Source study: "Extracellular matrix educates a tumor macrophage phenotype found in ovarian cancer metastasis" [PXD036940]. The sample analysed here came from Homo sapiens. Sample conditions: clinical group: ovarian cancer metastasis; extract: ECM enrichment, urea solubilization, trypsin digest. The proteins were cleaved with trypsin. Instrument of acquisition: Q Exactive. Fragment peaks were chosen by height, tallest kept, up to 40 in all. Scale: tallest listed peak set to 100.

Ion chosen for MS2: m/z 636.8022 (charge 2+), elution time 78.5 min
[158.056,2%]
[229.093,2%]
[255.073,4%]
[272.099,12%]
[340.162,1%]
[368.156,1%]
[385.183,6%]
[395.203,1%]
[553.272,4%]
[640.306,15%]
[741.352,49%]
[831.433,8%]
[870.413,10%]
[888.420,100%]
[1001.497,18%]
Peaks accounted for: 395.203: y3+ +GYR, 553.272: y5+ +SA, 640.306: y6+ +S, 741.352: y7+ +T, 888.420: y8+ +F, 1001.497: y9+ +L, 158.056: b1+ +(carb)-N, 272.099: b2+ +N, 385.183: b3+ +L, 870.413: y8-H2O+, 255.073: b2-NH3+, 368.156: b3-NH3+
ID: (carb)-NNLFTSSAGYR - 85%
Elemental formula: C54H81N17O19 | Bond coverage: 7 of 10 | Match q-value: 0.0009 | Precursor neutral mass: 1271.590 Da